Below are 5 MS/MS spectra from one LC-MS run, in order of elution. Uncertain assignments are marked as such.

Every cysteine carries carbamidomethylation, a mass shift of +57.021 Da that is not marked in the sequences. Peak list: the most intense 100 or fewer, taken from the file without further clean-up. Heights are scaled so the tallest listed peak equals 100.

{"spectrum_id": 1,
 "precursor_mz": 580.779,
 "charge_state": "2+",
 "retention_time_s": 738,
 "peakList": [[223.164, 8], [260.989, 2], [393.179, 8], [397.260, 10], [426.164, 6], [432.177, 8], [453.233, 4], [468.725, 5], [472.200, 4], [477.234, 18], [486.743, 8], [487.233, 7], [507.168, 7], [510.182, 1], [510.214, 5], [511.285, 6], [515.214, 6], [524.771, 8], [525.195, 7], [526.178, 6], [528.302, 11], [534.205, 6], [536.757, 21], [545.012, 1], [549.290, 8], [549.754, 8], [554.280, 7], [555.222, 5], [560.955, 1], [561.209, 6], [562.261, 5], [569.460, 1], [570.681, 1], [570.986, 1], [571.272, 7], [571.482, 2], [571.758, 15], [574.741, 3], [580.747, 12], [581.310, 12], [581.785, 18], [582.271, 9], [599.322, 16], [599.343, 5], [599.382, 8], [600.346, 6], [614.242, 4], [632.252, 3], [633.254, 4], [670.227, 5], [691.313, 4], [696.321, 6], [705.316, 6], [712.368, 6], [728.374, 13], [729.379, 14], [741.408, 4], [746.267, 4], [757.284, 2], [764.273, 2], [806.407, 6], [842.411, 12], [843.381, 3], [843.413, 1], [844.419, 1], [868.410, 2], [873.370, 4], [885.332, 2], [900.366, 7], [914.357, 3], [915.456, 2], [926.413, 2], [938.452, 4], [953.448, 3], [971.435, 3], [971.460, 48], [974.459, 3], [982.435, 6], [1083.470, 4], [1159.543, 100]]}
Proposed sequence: STENEAMHLK isolated at M+1
Confidence in the match: 0.99
Runners-up: nothing close
Explained intensity: 51%
Stretches of unproven order: L9-K10
Fragment matches:
- 397.260: y(3)
- 432.177: b(4)
- 477.234: y(8)-H2O++
- 528.302: y(4)
- 536.757: y(9)++
- 561.209: b(5)
- 571.272: parent-H2O++
- 571.758: parent-NH3++
- 599.343: y(5)
- 600.346: y(5) 13C
- 614.242: b(6)-H2O
- 632.252: b(6)
- 633.254: b(6) 13C
- 728.374: y(6)
- 729.379: y(6) 13C
- 746.267: b(7)-NH3
- 842.411: y(7)
- 843.413: y(7) 13C
- 900.366: b(8)
- 953.448: y(8)-H2O
- 971.460: y(8)
- 1159.543: parent

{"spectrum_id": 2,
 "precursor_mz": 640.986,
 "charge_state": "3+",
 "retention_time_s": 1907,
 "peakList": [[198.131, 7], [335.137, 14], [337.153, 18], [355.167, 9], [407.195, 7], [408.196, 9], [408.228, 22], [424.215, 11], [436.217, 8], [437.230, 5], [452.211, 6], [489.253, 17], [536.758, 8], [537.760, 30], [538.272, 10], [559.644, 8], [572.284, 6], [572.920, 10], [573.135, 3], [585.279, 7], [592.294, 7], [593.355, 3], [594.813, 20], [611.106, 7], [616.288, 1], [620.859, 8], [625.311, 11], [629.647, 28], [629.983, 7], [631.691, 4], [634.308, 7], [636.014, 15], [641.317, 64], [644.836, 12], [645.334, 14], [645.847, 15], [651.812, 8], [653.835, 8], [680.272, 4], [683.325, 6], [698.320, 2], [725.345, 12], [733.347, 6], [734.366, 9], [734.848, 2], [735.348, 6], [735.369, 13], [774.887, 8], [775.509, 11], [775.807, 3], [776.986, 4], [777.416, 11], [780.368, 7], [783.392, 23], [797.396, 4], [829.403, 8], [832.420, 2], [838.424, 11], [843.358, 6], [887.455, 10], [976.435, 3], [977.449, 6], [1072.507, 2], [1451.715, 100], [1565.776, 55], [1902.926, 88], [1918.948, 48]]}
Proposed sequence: unidentified

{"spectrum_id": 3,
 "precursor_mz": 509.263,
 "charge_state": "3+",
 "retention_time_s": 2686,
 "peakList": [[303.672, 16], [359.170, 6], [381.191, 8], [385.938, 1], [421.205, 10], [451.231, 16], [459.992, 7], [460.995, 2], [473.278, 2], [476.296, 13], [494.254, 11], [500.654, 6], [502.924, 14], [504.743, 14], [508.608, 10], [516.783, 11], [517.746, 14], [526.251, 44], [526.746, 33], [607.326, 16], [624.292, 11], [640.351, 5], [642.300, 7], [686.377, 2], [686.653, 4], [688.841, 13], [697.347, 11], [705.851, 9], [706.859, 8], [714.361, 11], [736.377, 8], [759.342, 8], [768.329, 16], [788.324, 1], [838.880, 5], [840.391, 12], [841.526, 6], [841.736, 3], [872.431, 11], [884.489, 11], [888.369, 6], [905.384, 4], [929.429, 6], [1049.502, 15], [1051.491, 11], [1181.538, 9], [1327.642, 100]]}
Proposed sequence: none found

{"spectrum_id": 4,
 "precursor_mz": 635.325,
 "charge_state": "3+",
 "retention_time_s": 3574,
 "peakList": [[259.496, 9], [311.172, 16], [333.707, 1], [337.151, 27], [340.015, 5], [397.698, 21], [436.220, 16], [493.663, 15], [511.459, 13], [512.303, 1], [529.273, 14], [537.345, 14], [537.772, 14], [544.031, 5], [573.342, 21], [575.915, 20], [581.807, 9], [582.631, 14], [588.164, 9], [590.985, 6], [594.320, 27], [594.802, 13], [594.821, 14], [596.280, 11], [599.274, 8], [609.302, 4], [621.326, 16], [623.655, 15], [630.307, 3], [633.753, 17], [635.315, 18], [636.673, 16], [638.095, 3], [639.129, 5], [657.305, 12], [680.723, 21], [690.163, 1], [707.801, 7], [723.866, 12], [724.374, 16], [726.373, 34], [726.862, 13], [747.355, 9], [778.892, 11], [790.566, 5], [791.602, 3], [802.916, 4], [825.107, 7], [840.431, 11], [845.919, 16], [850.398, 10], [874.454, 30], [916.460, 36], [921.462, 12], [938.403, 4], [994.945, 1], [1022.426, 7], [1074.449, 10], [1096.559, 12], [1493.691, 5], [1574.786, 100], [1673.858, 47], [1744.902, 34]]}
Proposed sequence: ASAVQFDAERYEYLLK isolated at M+1
Confidence in the match: 0.55
Runners-up: nothing close
Fragment matches:
- 311.172: b(4)-H2O
- 723.866: y(11)++
- 724.374: y(11)++ 13C
- 778.892: y(12)-H2O++
- 916.460: y(15)++
- 1096.559: y(8)-NH3
- 1574.786: y(12)
- 1673.858: y(13)
- 1744.902: y(14)

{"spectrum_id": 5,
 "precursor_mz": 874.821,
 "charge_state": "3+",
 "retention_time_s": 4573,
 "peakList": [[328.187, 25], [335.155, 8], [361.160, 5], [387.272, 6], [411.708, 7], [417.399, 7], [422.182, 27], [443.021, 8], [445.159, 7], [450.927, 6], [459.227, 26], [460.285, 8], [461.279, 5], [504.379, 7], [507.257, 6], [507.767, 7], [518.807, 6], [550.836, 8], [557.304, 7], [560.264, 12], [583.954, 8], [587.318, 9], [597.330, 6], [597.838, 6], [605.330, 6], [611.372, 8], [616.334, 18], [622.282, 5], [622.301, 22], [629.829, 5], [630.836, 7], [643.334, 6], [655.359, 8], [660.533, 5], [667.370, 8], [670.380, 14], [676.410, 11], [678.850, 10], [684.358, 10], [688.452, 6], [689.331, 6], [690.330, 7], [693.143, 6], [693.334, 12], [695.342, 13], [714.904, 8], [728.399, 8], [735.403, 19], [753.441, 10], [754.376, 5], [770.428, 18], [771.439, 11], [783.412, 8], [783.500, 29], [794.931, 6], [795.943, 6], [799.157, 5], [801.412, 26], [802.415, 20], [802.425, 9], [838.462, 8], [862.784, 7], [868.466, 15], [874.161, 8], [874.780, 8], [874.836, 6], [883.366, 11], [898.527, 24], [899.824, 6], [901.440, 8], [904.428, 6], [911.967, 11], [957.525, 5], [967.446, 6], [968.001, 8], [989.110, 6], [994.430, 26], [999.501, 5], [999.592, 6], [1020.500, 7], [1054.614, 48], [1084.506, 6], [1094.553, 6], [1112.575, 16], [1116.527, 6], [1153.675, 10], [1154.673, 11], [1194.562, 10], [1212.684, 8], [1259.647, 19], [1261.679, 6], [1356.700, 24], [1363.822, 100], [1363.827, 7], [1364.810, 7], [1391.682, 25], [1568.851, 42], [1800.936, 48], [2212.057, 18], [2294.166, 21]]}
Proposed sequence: unidentified

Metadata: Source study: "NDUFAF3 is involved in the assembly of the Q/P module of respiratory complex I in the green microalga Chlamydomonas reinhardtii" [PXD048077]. Material from Chlamydomonas reinhardtii was analysed. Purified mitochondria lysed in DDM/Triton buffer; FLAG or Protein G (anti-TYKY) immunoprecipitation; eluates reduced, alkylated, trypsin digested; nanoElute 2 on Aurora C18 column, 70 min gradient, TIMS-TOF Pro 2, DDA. Experimental condition: material: purified mitochondria; extract: immunoprecipitation eluate. The enzyme used for digestion was trypsin. The instrument was Q Exactive.